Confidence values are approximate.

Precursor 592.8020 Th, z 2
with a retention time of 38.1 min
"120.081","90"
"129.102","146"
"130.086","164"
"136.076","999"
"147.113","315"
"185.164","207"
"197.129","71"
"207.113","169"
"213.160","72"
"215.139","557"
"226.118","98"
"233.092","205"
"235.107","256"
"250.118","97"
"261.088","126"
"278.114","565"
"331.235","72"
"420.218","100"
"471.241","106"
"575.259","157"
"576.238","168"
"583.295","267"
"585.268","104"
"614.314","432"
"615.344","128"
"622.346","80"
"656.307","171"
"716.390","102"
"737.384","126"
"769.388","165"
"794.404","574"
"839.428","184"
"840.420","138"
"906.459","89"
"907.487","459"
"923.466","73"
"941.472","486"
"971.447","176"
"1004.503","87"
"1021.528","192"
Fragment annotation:
mz,ion
136.076,Y immonium
794.404,y7
278.114,b2
907.487,y8
147.113,y1
235.107,internal YA
1021.528,y9
207.113,internal YA-CO
130.086,y1-NH3
129.102,y1-H2O
737.384,y6
261.088,b2-NH3
250.118,a2
1004.503,y9-NH3
331.235,y3
Candidate: YNLGDQYALK
P(correct): 99%
Modifications: none | Formula: C54H81N13O17 | Share of listed intensity explained: 50% | Cleavages seen: 6 of 9 | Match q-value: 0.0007 | Protein: Dolichyl-diphosphooligosaccharide--protein glycosyltransferase subunit 1 (Rpn1, P07153) | Location: 341-350 | Species: Rattus norvegicus | Specificity: one end was not made by the enzyme | Residues whose order the peaks leave open: D5-Y7, A8-L9

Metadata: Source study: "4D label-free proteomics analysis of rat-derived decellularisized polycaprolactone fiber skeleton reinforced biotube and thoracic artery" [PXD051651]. Organism of origin: Rattus norvegicus. The study profiles the proteins in two decellularized rat-derived scaffolds to judge their capacity to induce vascular regeneration as vascular grafts. It compares a decellularized polycaprolactone fiber skeleton reinforced biotube with decellularized thoracic artery using label-free proteomics. The digestion used trypsin. Acquisition details: instrument Orbitrap Fusion, fragmentation HCD.